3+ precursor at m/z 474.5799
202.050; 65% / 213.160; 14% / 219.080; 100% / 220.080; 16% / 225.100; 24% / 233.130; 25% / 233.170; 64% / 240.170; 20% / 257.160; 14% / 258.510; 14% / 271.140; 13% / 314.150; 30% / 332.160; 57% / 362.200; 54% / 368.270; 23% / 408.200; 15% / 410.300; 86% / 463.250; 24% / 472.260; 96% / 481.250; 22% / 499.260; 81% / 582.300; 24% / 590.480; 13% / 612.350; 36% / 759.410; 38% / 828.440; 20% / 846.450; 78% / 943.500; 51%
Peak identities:
219.080	b_2
472.260	y_8 2+
499.260	y_4
846.450	y_7
332.160	b_3
362.200	y_3
943.500	y_8
759.410	y_6
612.350	y_5
314.150	b_3-H2O
463.250	y_8-H2O 2+
225.100	int(HS)
582.300	int(PSFIH)
481.250	y_4-H2O
828.440	y_7-H2O
257.160	y_2-H2O
Possible peptides: {"AM[Oxidation]LFPSFIHSQK": "confident, 99%"}
Calculated mass: 1420.7173 Da; Intensity explained: 67%; Bonds covered: 8 of 11; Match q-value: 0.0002; Protein: Catalase (Cat, P04762); Species: Rattus norvegicus; Measured neutral mass: 1420.718 Da; Order not fixed by the main ion series: A1-M2, S10-K12

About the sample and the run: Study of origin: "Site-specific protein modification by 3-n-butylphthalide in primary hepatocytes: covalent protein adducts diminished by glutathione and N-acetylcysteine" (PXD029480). Taxon: Rattus norvegicus. Peptides were generated by digestion with trypsin. Spectrometer: Q Exactive HF-X.